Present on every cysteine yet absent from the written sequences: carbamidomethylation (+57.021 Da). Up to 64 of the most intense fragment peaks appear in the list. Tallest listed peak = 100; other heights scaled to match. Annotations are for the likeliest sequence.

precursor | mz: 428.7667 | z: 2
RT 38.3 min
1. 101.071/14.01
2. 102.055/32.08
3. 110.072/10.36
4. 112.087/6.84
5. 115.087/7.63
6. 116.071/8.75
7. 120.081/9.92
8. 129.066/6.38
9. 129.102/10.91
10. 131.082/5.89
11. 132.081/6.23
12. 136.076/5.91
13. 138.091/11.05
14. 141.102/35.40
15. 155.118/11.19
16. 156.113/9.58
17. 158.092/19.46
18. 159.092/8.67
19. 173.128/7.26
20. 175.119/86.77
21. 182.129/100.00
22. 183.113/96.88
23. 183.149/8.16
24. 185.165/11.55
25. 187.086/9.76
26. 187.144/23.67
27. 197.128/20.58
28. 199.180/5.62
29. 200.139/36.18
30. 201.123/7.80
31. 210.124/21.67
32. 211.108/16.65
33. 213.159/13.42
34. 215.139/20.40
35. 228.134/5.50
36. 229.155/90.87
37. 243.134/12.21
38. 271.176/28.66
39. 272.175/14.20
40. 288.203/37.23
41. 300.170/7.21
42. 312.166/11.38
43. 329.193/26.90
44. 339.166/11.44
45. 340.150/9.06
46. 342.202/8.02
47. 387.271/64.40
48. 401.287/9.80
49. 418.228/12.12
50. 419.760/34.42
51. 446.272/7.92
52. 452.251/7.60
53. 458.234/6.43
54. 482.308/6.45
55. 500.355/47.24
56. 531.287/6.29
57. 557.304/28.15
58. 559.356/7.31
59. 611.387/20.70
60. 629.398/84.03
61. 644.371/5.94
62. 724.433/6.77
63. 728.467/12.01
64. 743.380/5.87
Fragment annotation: 175.119 y1 +R | 288.203 y2 +L | 387.271 y3 +V | 500.355 y4 +I | 629.398 y5 +E | 728.467 y6 +V | 228.134 b2 +QV | 158.092 y1-NH3 | 271.176 y2-NH3 | 611.387 y5-H2O | 210.124 b2-H2O | 211.108 b2-NH3 | 339.166 b3-H2O | 340.150 b3-NH3 | 452.251 b4-H2O | 101.071 a1 | 200.139 a2 | 419.760 prec-H2O^2+ | 185.165 internal IV-CO | 213.159 internal IV | 215.139 internal EI-CO | 243.134 internal EI | 342.202 internal VEI | 102.055 imm E | 112.087 imm R-NH3
ID: QVEIVLR
Match confidence: almost certain, 99%
Alternatives: n/a
Elemental formula: C38H69N11O11; Theoretical neutral mass: 855.5178 Da; Precursor error: +1.2 ppm; Matched intensity: 49%; Bond coverage: 6 of 6; Peptide ends: one end was not made by the enzyme; Stretches of unproven order: none

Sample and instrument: Biological source: Synechococcus elongatus PCC 7942 = FACHB-805. Conditions of this sample: strain: PCC 7942; material: isolated thylakoid membranes; genotype: wild type; medium: BG11; treatment: growth light (40 µmol photons m-2 s-1); time: 14 days. Protease: trypsin. MS instrument: Q Exactive.